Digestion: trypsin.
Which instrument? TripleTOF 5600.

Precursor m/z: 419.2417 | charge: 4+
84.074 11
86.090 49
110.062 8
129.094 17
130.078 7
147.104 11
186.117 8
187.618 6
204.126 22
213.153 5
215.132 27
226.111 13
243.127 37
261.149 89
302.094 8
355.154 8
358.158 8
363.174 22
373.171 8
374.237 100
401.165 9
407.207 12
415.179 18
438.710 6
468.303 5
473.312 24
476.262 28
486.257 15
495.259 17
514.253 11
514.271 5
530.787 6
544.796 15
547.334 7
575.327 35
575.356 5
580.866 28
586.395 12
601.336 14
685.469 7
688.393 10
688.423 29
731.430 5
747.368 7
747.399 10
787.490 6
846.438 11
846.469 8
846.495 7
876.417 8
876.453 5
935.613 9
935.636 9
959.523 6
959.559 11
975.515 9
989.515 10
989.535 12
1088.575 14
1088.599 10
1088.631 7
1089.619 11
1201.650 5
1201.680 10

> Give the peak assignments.
- y4, 374.237
- y5 +V, 473.312
- y6 +L, 586.395
- y7 +V, 685.469
- y9 +HL, 935.613
- y9^2, 468.303
- y11^2 +PQ, 580.866
- b3 +IED, 358.158
- b4 +G, 415.179
- b5 +V, 514.253
- b8 +PQH, 876.417
- b8^2, 438.710
- b9 +L, 989.515
- b9^2, 495.259
- b10 +V, 1088.575
- b10^2, 544.796
- b11 +L, 1201.650
- b11^2, 601.336
- b9-H2O^2, 486.257
- internal PQHL, 476.262

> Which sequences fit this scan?
1) IEDGVPQHLVLVLGGK (99%)

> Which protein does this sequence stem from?
Collagen alpha-3(VI) chain (COL6A3, P12111), residues 1536 to 1551.

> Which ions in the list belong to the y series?
y4, y5, y6, y7, y9 and y11.